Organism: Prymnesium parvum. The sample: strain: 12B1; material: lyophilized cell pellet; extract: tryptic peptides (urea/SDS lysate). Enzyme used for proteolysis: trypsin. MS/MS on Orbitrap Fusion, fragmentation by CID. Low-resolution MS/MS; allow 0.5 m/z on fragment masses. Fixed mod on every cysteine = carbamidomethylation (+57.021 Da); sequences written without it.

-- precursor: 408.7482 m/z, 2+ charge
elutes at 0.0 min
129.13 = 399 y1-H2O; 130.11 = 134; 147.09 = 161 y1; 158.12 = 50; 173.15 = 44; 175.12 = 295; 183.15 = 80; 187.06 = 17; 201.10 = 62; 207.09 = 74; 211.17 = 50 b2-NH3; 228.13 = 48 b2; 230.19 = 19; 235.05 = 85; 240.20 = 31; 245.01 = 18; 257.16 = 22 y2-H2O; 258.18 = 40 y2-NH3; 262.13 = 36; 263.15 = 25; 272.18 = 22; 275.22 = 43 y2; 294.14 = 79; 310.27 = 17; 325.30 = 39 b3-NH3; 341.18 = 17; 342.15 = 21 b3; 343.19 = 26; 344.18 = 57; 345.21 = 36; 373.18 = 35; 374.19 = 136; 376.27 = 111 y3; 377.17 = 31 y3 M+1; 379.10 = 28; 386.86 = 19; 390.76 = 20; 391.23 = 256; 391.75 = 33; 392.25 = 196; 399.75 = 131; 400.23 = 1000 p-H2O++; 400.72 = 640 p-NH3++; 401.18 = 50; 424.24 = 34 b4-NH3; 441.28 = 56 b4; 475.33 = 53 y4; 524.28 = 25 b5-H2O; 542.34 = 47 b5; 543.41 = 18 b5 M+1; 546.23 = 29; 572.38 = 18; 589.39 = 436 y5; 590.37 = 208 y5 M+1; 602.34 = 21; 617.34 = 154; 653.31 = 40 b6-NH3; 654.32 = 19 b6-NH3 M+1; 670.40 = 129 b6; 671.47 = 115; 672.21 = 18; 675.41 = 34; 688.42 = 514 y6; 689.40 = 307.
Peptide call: KVNVTQK
Match confidence: 99%
Alternative assignments: n/a
Modifications: none
Chemical formula: C35H65N11O11
Monoisotopic mass: 815.4865 Da
Mass error: -5.7 ppm
Intensity explained: 60%
Bond coverage: 6 of 6
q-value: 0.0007
Protein match: Large ribosomal subunit protein uL4 C-terminal domain-containing protein (AB1Y20_014226, A0AB34IED7)
Protein positions: 111-117
Protein's organism: Prymnesium parvum
Precursor neutral mass: 815.482 Da